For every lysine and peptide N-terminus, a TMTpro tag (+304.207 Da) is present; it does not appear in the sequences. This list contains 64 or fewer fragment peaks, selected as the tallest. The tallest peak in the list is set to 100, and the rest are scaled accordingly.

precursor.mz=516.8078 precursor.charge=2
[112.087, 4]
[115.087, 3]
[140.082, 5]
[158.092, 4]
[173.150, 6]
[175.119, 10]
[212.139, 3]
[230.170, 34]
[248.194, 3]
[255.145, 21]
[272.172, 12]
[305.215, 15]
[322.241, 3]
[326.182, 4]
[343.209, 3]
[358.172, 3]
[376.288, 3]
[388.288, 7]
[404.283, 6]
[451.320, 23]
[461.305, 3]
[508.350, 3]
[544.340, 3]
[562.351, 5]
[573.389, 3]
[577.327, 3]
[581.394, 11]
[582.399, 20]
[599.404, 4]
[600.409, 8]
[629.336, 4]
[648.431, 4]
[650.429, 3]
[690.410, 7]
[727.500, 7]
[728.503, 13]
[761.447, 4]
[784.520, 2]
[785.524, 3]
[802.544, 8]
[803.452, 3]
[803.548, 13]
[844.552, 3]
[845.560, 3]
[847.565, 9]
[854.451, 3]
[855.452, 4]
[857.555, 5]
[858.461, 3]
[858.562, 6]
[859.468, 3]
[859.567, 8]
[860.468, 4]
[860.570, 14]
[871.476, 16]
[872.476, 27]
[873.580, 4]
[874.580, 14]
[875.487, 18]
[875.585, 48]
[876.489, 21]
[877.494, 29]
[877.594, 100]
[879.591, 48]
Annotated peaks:
y2-NH3	255.15
cleaved tag	305.22
y2	272.17
y1	175.12
b4	690.41
b1	404.28
b3	562.35
y6	629.34
y1-NH3	158.09
y3-NH3	326.18
b5	761.45
immonium R-NH3	112.09
y3	343.21
b3-H2O	544.34
b2	461.31
a1	376.29
Potential peptides:
1. VGTQAPR (90%)
Molecular formula: C38[13C]7H78N12[15N]2O13
Calculated mass: 1031.6048 Da
Explained intensity: 16%
Backbone bonds with an ion: 6 of 6
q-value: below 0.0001
From protein: Treacle protein (TCOF1, Q13428)
Species: Homo sapiens
Neutral mass: 1031.601 Da
Order not fixed by the main ion series: none

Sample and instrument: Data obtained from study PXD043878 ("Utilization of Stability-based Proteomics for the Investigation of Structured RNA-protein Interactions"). Derived from Homo sapiens. The sample: strain: LNCaP; material: nuclear lysate. Digestion of the proteins employed trypsin. Acquisition: HCD on Orbitrap Exploris 480.